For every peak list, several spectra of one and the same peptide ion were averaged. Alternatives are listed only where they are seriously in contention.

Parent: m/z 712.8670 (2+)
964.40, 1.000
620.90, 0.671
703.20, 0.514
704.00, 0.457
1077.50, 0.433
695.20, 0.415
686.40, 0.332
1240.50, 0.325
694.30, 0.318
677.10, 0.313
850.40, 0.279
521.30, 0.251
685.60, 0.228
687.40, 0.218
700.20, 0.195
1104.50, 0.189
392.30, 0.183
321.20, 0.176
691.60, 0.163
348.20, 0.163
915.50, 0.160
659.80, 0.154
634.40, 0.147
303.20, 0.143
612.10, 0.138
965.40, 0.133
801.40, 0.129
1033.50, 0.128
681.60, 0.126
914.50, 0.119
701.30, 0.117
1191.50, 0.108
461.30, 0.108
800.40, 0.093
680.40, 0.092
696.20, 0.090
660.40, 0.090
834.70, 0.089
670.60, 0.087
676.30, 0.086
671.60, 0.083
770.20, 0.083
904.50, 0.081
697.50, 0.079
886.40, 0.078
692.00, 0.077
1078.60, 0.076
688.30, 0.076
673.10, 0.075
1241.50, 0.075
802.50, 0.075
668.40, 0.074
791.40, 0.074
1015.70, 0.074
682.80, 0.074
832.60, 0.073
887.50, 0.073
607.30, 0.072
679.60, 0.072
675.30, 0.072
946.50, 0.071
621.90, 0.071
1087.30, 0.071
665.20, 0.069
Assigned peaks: 303.20 -> y3-H2O, 321.20 -> y3, 348.20 -> b3, 392.30 -> y4, 461.30 -> b4, 521.30 -> y5, 620.90 -> y11²⁺, 634.40 -> y6, 668.40 -> y12-H2O²⁺, 677.10 -> y12²⁺, 686.40 -> b6-H2O, 791.40 -> b7, 850.40 -> y8, 886.40 -> b8-H2O, 904.50 -> b8, 946.50 -> y9-H2O, 964.40 -> y9, 965.40 -> y9 13C, 1033.50 -> b9, 1077.50 -> y10, 1078.60 -> y10 13C, 1104.50 -> b10, 1191.50 -> b11, 1240.50 -> y11, 1241.50 -> y11 13C
What it could be: {"ALYINESLEASSK": "confident, 99%"}
Modifications: none
Explained intensity: 51%
Bonds covered: 10 of 12
Taxon: Schizosaccharomyces pombe
Order taken from the database: E6-S7, S12-K13

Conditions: Sampled organism(s): Schizosaccharomyces pombe. Precursor fragmentation: CID. Fragment masses are of low resolution, good to about 0.5 m/z.